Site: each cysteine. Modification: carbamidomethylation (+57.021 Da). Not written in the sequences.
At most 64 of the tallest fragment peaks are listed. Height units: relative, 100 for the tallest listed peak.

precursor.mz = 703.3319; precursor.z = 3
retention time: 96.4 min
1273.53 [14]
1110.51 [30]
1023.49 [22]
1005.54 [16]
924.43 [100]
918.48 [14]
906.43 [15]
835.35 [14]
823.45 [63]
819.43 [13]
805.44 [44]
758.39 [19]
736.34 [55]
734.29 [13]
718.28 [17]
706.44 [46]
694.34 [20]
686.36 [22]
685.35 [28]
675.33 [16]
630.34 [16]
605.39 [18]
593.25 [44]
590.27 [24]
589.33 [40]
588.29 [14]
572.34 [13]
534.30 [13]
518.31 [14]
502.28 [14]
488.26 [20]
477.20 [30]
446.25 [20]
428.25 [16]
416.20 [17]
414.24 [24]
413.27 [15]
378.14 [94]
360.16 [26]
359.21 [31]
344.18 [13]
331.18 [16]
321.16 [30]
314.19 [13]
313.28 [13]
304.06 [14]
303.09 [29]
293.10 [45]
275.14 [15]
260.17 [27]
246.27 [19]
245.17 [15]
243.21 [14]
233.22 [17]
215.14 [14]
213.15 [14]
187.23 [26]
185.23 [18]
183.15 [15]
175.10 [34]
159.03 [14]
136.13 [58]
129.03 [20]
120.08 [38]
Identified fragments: y8 = 924.43 | b3 = 378.14 | y7 = 823.45 | imm Y = 136.13 | y6 or b7 = 736.34 | a2 = 293.10 | y7-H2O = 805.44 | b11 2+ or a6 = 593.25 | y5 = 589.33 | imm F = 120.08 | y1 = 175.10 | y3 = 359.21 | b4 = 477.20 | b2 = 321.16 | y10 = 1110.51 | b2-H2O = 303.09 | y9 = 1023.49 | y4 = 488.26 | y2 = 246.27 | b7-H2O or y6-H2O = 718.28 | y9-H2O = 1005.54 | y8-H2O = 906.43 | y11 = 1273.53 | b8 = 835.35 | y5-NH3 = 572.34 | b5 or b10-H2O 2+ = 534.30
Rank 1: [Acetyl]-DYGVGSDVYSVTSFTELAR
Confidence: 80%
Neutral mass: 2106.974 Da

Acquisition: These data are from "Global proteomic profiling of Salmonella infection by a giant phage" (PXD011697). This sample is of Salmonella phage SPN3US origin. Conditions of this sample: material: cells; medium: M9CA medium with glucose. Enzyme: trypsin. Spectra from Orbitrap Fusion Lumos. Fragment tolerance: 0.5 m/z.